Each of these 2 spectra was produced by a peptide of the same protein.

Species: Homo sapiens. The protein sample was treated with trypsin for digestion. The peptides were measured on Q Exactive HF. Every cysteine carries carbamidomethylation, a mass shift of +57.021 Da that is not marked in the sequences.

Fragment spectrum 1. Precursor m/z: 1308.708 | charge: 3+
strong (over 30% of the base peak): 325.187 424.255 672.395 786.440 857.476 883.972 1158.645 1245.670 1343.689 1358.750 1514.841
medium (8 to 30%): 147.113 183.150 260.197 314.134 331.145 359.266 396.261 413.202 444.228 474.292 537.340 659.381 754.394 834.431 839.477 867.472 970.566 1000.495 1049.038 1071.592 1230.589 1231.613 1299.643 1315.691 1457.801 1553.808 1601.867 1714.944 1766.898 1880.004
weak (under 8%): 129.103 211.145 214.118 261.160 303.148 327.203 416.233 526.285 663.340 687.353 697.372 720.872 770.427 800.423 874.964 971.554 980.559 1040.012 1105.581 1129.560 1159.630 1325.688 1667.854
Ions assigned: y1-H2O = 129.103 | y1 = 147.113 | int(LP-CO) = 183.150 | int(LP) = 211.145 | int(NV) = 214.118 | y2 = 260.197 | b2 = 261.160 | int(PTD) = 314.134 | int(PIN) = 325.187 | int(INV) = 327.203 | int(ICG) = 331.145 | y3 = 359.266 | int(PTDV) = 413.202 | int(PINV) = 424.255 | int(ICGI) = 444.228 | y4 = 474.292 | int(PTDVL) = 526.285 | int(PINVI) = 537.340 | b5 = 659.381 | b11-H2O^2+ = 663.340 | y6 = 672.395 | int(PINVIC) = 697.372 | b12^2+ = 720.872 | y7 = 786.440 | b14^2+ = 834.431 | y8-H2O = 839.477 | y8 = 857.476 | b7-H2O = 867.472 | b15-H2O^2+ = 874.964 | b15^2+ = 883.972 | y9 = 970.566 | b8 = 1000.495 | b18-H2O^2+ = 1040.012 | b18^2+ = 1049.038 | y10 = 1071.592 | b19^2+ = 1105.581 | b9 = 1129.560 | y11 = 1158.645 | b10 = 1230.589 | y12 = 1245.670 | a11 = 1315.691 | b11-H2O = 1325.688 | b11 = 1343.689 | y13 = 1358.750 | y14 = 1457.801 | y15 = 1514.841 | b13 = 1553.808 | y16 = 1601.867 | b14 = 1667.854 | y17 = 1714.944 | b15 = 1766.898 | b16 = 1880.004
Candidates, best first:
1. LFIERPEDETLPINVICGILSGVISSTIANPTDVLK (near certain)

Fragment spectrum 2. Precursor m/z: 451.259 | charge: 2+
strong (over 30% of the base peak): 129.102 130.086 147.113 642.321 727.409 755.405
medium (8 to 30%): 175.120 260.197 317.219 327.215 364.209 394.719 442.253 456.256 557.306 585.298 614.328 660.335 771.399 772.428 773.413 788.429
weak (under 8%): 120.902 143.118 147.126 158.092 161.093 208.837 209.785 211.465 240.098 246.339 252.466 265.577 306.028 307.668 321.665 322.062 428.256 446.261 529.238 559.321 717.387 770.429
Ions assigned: y1-H2O = 129.102 | y1-NH3 = 130.086 | a2 = 143.118 | y1 = 147.113 | y2 = 260.197 | y3 = 317.219 | b6^2+ = 321.665 | b3 = 327.215 | y7^2+ = 394.719 | precursor-H2O^2+ = 442.253 | y4 = 446.261 | b4 = 456.256 | a5 = 557.306 | b5 = 585.298 | a6 = 614.328 | b6 = 642.321 | a7 = 727.409 | b7 = 755.405 | y7-NH3 = 771.399 | y7 = 788.429
Candidates, best first:
1. IGREEGLK (near certain)

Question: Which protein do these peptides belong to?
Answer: Kidney mitochondrial carrier protein 1 (SLC25A30, Q5SVS4).

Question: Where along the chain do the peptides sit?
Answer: IGREEGLK (59-66), LFIERPEDETLPINVICGILSGVISSTIANPTDVLK (96-131).

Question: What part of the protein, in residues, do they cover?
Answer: 15% of the sequence (44 out of 291 residues).